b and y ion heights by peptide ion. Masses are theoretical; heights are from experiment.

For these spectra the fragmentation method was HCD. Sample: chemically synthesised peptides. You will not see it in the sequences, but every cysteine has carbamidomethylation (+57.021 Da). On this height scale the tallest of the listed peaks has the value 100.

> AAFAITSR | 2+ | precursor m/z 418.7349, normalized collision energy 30
- (765.425, 5) [y7]
- (694.388, 56) [y6]
- (547.320, 100) [y5]
- (476.283, 90) [y4]
- (363.199, 42) [y3]
- (361.187, 6) [b4]
- (347.698, 4) [y6^2]
- (290.150, 24) [b3]
- (262.151, 7) [y2]
- (238.645, 3) [y4^2]
- (175.119, 9) [y1]
- (143.081, 21) [b2]

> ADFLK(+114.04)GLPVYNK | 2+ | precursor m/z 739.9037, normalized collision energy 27
- (1332.695, 3) [b11]
- (1218.652, 11) [b10]
- (1145.668, 4) [y9]
- (1055.588, 13) [b9]
- (1032.584, 40) [y8]
- (859.467, 36) [b7]
- (790.446, 83) [y7]
- (746.383, 5) [b6]
- (733.424, 10) [y6]
- (689.362, 33) [b5]
- (646.872, 19) [y10^2]
- (620.340, 100) [y5]
- (573.338, 12) [y9^2]
- (523.287, 6) [y4]
- (516.795, 10) [y8^2]
- (447.224, 13) [b4]
- (424.219, 37) [y3]
- (334.140, 39) [b3]
- (261.156, 26) [y2]
- (187.071, 3) [b2]
- (147.113, 11) [y1]

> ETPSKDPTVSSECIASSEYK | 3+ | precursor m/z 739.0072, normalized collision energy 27
- (1672.737, 2) [y15]
- (1557.710, 6) [y14]
- (1359.610, 3) [y12]
- (1260.541, 33) [y11]
- (1258.580, 4) [b12]
- (1173.509, 17) [y10]
- (1129.537, 3) [b11]
- (1086.477, 20) [y9]
- (1042.505, 3) [b10]
- (992.962, 80) [y18^2]
- (957.435, 57) [y8]
- (955.473, 11) [b9]
- (944.436, 5) [y17^2]
- (900.920, 6) [y16^2]
- (856.405, 7) [b8]
- (797.404, 46) [y7]
- (779.359, 5) [y14^2]
- (766.351, 2) [b14^2]
- (730.832, 9) [y13^2]
- (709.809, 2) [b13^2]
- (684.320, 100) [y6]
- (680.308, 2) [y12^2]
- (658.304, 4) [b6]
- (630.774, 5) [y11^2]
- (629.794, 2) [b12^2]
- (613.283, 47) [y5]
- (587.258, 4) [y10^2]
- (565.272, 2) [b11^2]
- (543.742, 4) [y9^2]
- (526.251, 18) [y4]
- (479.221, 12) [y8^2]
- (439.219, 3) [y3]
- (428.706, 2) [b8^2]
- (399.206, 2) [y7^2]
- (310.176, 19) [y2]
- (231.098, 28) [b2]
- (147.113, 9) [y1]

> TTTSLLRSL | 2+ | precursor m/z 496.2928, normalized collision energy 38
- (890.531, 7) [y8]
- (789.483, 100) [y7]
- (773.452, 1) [b7]
- (688.435, 77) [y6]
- (601.403, 44) [y5]
- (488.319, 60) [y4]
- (375.235, 23) [y3]
- (219.134, 5) [y2]
- (203.103, 28) [b2]
- (132.102, 3) [y1]

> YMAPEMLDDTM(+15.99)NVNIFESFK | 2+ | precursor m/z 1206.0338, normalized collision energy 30
- (1688.784, 7) [y14]
- (1575.700, 29) [y13]
- (1460.673, 15) [y12]
- (1345.646, 22) [y11]
- (1244.598, 12) [y10]
- (1097.563, 25) [y9]
- (1058.982, 14) [y18^2]
- (1023.463, 42) [y17^2]
- (983.520, 16) [y8]
- (951.395, 5) [b8]
- (884.451, 70) [y7]
- (836.368, 10) [b7]
- (770.408, 23) [y6]
- (723.284, 13) [b6]
- (657.324, 100) [y5]
- (592.244, 12) [b5]
- (510.256, 41) [y4]
- (381.213, 53) [y3]
- (366.148, 21) [b3]
- (295.111, 65) [b2]
- (294.181, 22) [y2]
- (147.113, 13) [y1]

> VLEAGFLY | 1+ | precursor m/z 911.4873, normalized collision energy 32
- (730.413, 8) [b7]
- (617.329, 82) [b6]
- (470.261, 46) [b5]
- (413.239, 18) [b4]
- (342.202, 71) [b3]
- (295.165, 64) [y2]
- (213.160, 100) [b2]
- (182.081, 14) [y1]

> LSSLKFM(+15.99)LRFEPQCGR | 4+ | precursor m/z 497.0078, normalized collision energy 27
- (792.892, 10) [y12^2]
- (733.397, 3) [b12^2]
- (728.845, 18) [y11^2]
- (684.871, 7) [b11^2]
- (655.311, 3) [y10^2]
- (624.647, 100) [y15^3]
- (617.282, 5) [y5]
- (595.636, 48) [y14^3]
- (585.297, 2) [b14^3]
- (566.625, 5) [y13^3]
- (528.931, 8) [y12^3]
- (520.230, 2) [y4]
- (392.171, 12) [y3]
- (309.145, 3) [y5^2]
- (232.140, 3) [y2]
- (201.123, 13) [b2]

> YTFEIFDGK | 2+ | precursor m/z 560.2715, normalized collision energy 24
- (956.472, 24) [y8]
- (916.409, 1) [b7]
- (855.425, 100) [y7]
- (708.356, 25) [y6]
- (654.313, 2) [b5]
- (579.314, 21) [y5]
- (541.229, 7) [b4]
- (478.740, 4) [y8^2]
- (466.230, 17) [y4]
- (428.216, 16) [y7^2]
- (412.187, 1) [b3]
- (319.161, 6) [y3]
- (265.118, 54) [b2]
- (204.134, 11) [y2]

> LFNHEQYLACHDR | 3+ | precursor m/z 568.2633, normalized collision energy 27
- (1191.521, 5) [y9]
- (1116.547, 6) [b9]
- (1062.479, 5) [y8]
- (1045.510, 5) [b8]
- (934.420, 6) [y7]
- (932.426, 50) [b7]
- (795.349, 42) [y12^2]
- (771.357, 23) [y6]
- (769.363, 27) [b6]
- (764.836, 4) [b12^2]
- (721.815, 71) [y11^2]
- (664.794, 32) [y10^2]
- (658.273, 100) [y5]
- (596.264, 7) [y9^2]
- (587.235, 58) [y4]
- (531.743, 4) [y8^2]
- (467.714, 6) [y7^2]
- (466.717, 13) [b7^2]
- (427.205, 21) [y3]
- (386.182, 13) [y6^2]
- (385.185, 5) [b6^2]
- (329.640, 17) [y5^2]
- (294.121, 14) [y4^2]
- (261.160, 14) [b2]
- (214.106, 4) [y3^2]
- (175.119, 17) [y1]

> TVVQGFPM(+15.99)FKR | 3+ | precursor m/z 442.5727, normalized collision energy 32
- (1026.519, 5) [y8]
- (898.460, 67) [y7]
- (841.439, 10) [y6]
- (694.370, 100) [y5]
- (597.318, 10) [y4]
- (563.297, 9) [y9^2]
- (513.763, 19) [y8^2]
- (450.282, 16) [y3]
- (449.734, 15) [y7^2]
- (421.223, 10) [y6^2]
- (347.689, 85) [y5^2]
- (303.214, 7) [y2]
- (300.192, 5) [b3]
- (299.163, 2) [y4^2]
- (201.123, 79) [b2]
- (175.119, 27) [y1]

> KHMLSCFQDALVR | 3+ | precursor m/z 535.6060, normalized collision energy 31
- (1095.525, 2) [y9]
- (1008.493, 2) [y8]
- (904.417, 13) [b7]
- (848.462, 20) [y7]
- (757.348, 21) [b6]
- (701.394, 54) [y6]
- (609.773, 3) [b10^2]
- (597.318, 8) [b5]
- (574.255, 6) [b9^2]
- (573.336, 100) [y5]
- (548.266, 2) [y9^2]
- (516.741, 6) [b8^2]
- (510.286, 11) [b4]
- (504.750, 2) [y8^2]
- (458.309, 49) [y4]
- (452.712, 8) [b7^2]
- (424.735, 2) [y7^2]
- (397.202, 10) [b3]
- (387.271, 21) [y3]
- (379.178, 11) [b6^2]
- (351.201, 2) [y6^2]
- (299.163, 1) [b5^2]
- (274.187, 12) [y2]
- (266.161, 10) [b2]
- (175.119, 19) [y1]